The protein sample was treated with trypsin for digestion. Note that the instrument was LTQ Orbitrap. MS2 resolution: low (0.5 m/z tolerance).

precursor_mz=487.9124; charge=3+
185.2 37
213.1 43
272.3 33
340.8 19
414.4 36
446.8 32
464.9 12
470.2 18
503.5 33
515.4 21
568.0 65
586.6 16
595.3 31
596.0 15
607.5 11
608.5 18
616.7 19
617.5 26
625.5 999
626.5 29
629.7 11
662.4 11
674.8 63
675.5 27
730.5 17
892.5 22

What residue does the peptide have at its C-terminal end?
Lysine [K].

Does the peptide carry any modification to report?
None.

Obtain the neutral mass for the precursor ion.
Neutral mass = 3 × (m/z − 1.00728) = 1460.715 Da.

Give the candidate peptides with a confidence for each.
  LVDELPDDDFRK (confident)

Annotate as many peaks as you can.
{"a2": 185.2, "b2": 213.1, "y7++": 446.8, "y8++": 503.5, "y9++": 568.0, "y10++": 625.5, "y11++": 674.8, "y7": 892.5}

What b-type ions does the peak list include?
b2.